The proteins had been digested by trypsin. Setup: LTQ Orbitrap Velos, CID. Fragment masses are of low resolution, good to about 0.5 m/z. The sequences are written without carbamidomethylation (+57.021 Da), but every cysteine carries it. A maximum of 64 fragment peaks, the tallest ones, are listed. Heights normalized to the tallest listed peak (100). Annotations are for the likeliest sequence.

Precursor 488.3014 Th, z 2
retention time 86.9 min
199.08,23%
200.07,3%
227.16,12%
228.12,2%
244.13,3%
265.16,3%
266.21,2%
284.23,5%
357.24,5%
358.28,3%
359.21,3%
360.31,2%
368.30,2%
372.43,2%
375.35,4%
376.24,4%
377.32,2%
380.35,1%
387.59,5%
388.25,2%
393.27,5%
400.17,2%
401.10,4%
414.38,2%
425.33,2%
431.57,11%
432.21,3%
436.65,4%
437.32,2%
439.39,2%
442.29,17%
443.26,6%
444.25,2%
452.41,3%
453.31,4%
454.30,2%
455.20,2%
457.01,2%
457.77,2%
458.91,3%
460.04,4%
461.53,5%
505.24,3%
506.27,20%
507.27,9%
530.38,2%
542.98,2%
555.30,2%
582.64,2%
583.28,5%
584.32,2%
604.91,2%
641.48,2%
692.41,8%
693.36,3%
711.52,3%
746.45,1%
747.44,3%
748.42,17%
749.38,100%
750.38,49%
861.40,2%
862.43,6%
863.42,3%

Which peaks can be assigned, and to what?
a2 (199.08); b2 (227.16); y2 (265.16); b3 (284.23); y3-NH3 (376.24); y3 (393.27); y7²⁺ (431.57); a4 (442.29); y4 (506.27); y4 iso1 (507.27); b5 (583.28); b5 iso1 (584.32); y5 (692.41); b6 (711.52); y6 (749.38); y6 iso1 (750.38); y7 (862.43); y7 iso1 (863.42)

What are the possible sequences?
LLGWIQNK[Label:2H(4)]
Probability: 0.99

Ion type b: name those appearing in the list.
b2, b3, b5 and b6.

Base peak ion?
The peak at m/z 749.38 is assigned to y6, which represents the last 6 residues (GWIQNK), charge 1+.

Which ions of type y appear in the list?
y2, y3, y4, y5, y6 and y7.

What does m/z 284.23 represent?
m/z 284.23 is assigned as b3, that is, the first 3 residues (LLG), charge 1+.